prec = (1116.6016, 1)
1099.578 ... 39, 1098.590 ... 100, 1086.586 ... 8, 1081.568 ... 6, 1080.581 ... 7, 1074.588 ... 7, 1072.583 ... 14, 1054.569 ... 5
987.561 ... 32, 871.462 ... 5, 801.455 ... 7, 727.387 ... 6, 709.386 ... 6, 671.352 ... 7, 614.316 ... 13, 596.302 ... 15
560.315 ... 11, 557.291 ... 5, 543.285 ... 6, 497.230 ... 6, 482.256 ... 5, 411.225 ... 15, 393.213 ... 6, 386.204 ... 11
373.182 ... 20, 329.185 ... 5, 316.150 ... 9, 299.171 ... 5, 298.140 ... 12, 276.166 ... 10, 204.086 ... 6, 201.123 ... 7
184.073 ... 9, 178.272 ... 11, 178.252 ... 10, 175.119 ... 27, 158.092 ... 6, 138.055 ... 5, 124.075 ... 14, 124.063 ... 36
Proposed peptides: {"EVSLQGINTR": "firm"}
Share of listed intensity explained: 59%; Backbone bonds with an ion: 6 of 9; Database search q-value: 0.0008; Protein's organism: Homo sapiens; Residues whose order the peaks leave open: V2-S3, L4-Q5, I7-N8
Peaks accounted for:
- 175.119: y1
- 201.123: a2
- 276.166: y2
- 299.171: internal LQG
- 316.150: b3
- 386.204: internal SLQG
- 543.285: y5-NH3
- 557.291: b5
- 560.315: y5
- 596.302: b6-H2O
- 614.316: b6
- 671.352: y6-NH3
- 709.386: b7-H2O
- 801.455: y7
- 871.462: y8-NH3
- 987.561: y9
- 1098.590: precursor-H2O
- 1099.578: precursor-NH3

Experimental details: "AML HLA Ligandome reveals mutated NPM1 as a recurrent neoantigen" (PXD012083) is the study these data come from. The sample was prepared from Homo sapiens. Experimental condition: clinical group: acute myeloid leukemia; extract: HLA-bound peptides (immunoprecipitation). No protease was added before measurement. Which fragmentation method? HCD.